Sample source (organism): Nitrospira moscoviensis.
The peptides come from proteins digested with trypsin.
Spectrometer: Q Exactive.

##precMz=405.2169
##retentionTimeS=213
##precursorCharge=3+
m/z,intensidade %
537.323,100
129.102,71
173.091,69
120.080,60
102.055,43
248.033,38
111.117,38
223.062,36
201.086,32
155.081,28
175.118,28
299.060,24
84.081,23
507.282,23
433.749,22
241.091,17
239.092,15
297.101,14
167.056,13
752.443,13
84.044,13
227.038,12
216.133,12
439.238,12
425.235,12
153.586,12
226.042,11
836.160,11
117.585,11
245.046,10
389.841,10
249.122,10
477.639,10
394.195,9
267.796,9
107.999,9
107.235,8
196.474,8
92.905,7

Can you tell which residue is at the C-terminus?
Arginine (R)

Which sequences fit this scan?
{"AEFNSKPHKR": 0.99}

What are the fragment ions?
imm(E-H2O) 84.044
imm(K-NH3) 84.081
imm(E) 102.055
imm(F) 120.080
a2 173.091
y1 175.118
b2 201.086
y7-NH3++ 425.235
y7++ 433.749
y8++ 507.282
y4 537.323
y6 752.443

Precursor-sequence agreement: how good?
-6.2 ppm, based on a calculated m/z of 405.2194.

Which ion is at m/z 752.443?
At m/z 752.443 the ion is y6, which denotes the last 6 residues (SKPHKR), charge 1+.